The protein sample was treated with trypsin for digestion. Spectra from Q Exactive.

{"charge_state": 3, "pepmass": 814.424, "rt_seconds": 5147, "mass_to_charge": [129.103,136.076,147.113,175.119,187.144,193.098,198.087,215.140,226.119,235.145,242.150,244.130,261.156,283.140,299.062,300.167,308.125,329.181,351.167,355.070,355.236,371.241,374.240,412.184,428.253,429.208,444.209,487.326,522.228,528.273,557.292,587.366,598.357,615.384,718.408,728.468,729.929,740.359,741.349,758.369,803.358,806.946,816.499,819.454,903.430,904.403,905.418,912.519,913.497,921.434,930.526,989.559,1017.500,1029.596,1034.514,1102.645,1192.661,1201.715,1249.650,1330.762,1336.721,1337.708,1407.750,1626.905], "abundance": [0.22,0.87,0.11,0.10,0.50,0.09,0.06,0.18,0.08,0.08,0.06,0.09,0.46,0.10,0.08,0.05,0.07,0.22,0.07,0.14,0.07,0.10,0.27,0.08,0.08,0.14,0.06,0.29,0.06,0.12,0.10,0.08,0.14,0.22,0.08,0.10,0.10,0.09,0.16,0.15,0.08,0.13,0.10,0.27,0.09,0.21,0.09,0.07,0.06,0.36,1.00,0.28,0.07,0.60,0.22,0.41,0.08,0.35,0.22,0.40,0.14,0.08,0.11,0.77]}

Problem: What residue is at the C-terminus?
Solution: Lysine, i.e. K.

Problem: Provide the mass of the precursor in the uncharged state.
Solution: From (m/z − 1.00728) × 3 we get 2440.250 Da.

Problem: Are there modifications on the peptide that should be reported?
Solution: Nope.

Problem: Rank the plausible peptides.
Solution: TLNVDNTYIASGYVDSLQLLNK
Posterior probability: 99%

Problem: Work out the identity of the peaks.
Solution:
y1-H2O: 129.103
Y immonium: 136.076
y1: 147.113
a2: 187.144
b2: 215.140
int LQ: 242.150
y2-NH3: 244.130
y2: 261.156
int SGY: 308.125
b3: 329.181
int LQL: 355.236
y3: 374.240
b4: 428.253
int DSLQ: 444.209
y4: 487.326
y5-NH3: 598.357
y5: 615.384
y6: 728.468
b7-H2O: 740.359
b7-NH3: 741.349
b7: 758.369
b8-H2O: 903.430
b8-NH3: 904.403
y8-H2O: 912.519
y8-NH3: 913.497
b8: 921.434
y8: 930.526
b9-NH3: 1017.500
y9: 1029.596
b9: 1034.514
y10: 1192.661
y12: 1336.721
y13: 1407.750

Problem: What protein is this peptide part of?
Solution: Uncharacterized protein (PF3D7_1136200, Q8II02), residues 402 to 423.

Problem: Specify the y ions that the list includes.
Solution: y1, y2, y3, y4, y5, y6, y8, y9, y10, y12 and y13.

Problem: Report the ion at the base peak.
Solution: Peak m/z 930.526 -> y8: the last 8 residues (DSLQLLNK), charge 1+.